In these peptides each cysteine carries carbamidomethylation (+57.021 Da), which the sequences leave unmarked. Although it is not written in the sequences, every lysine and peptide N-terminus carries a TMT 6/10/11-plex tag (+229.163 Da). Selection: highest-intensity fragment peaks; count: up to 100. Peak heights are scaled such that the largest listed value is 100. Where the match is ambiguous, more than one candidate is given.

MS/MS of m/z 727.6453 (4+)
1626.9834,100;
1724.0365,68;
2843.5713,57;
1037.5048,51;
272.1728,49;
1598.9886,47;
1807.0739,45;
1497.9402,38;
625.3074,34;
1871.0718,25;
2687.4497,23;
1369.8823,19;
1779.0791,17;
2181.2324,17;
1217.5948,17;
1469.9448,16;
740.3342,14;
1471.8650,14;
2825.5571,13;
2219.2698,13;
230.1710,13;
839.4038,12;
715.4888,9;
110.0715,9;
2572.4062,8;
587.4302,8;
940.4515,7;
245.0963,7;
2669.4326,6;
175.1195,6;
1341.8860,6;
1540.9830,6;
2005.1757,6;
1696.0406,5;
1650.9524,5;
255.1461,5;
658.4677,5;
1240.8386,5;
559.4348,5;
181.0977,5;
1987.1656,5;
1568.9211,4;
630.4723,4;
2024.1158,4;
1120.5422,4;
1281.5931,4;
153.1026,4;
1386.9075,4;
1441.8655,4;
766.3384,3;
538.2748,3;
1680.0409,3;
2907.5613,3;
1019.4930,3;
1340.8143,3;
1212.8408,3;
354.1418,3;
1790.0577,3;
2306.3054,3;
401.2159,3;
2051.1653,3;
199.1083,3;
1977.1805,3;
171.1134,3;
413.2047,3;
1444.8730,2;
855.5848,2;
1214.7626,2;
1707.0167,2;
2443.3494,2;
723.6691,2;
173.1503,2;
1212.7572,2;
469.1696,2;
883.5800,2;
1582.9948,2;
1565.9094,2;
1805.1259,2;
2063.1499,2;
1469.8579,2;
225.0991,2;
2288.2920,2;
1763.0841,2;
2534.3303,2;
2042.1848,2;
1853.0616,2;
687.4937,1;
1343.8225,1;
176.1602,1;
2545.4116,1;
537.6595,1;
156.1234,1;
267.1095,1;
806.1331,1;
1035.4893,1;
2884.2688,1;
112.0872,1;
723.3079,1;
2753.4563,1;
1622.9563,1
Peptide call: KAGPAKEQEPM[+15.9949]PTVDSHEPR
Probability correct: 99%
Mods: oxidation on M11; Molecular formula: C117[13C]12H210N31[15N]3O39S; Calculated monoisotopic mass: 2906.5529 Da; Explained intensity: 75%; Backbone bonds with an ion: 18 of 19; Protein's organism: Homo sapiens; Measured neutral mass: 2906.552 Da
Peak identities: 1626.98 (b9), 1724.04 (b10), 1037.50 (y9), 272.17 (y2), 1598.99 (a9), 1807.07 (b11-CH4SO), 1497.94 (b8), 625.31 (y5), 1871.07 (b11), 1369.88 (b7), 1217.59 (y11-CH4SO), 1469.94 (a8), 740.33 (y6), 2219.27 (b15-CH4SO), 230.17 (cleaved tag), 839.40 (y7), 715.49 (b3), 110.07 (immonium H), 2572.41 (b18-CH4SO), 587.43 (b1), 940.45 (y8), 245.10 (internal PM[+15.9949]), 175.12 (y1), 1341.89 (a7), 2005.18 (b13-CH4SO), 1696.04 (a10), 255.15 (y2-NH3), 658.47 (b2), 1240.84 (b6), 559.43 (a1), 181.10 (internal PT-H2O), 630.47 (a2), 1120.54 (y10-CH4SO), 1281.59 (y11), 538.27 (y4), 2907.56 (precursor), 1019.49 (y9-H2O), 1212.84 (a6), 354.14 (internal SHE), 2306.31 (b16-CH4SO), 401.22 (y3), 2051.17 (b13-H2O), 199.11 (internal PT), 171.11 (internal PT-CO), 413.20 (internal PTVD), 855.58 (a5), 1707.02 (b10-NH3), 2443.35 (b17-CH4SO), 469.17 (internal DSHE), 883.58 (b5), 225.10 (internal SH), 1853.06 (b11-H2O), 687.49 (a3), 267.11 (internal HE), 112.09 (immonium R-NH3), 723.31 (y6-NH3)

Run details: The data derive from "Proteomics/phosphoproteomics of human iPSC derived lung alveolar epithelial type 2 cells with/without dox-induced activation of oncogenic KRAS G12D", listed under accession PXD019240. Organism(s): Homo sapiens. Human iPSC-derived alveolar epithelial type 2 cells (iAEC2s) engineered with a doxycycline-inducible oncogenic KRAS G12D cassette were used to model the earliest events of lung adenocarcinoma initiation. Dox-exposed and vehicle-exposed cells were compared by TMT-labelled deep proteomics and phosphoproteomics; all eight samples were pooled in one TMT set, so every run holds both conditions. Experimental condition: strain: iPSC line with NKX2-1 GFP and SFTPC tdTomato reporters; material: iPSC-derived alveolar epithelial type 2 cells; genotype: doxycycline-inducible KRAS G12D in AAVS1; extract: whole proteome; tmt mix: doxycycline vs vehicle. Digestion protease: trypsin. Measurements were performed with Q Exactive HF-X as the instrument. Processing: isotope clusters collapsed and converted to charge 1; other peaks left as measured.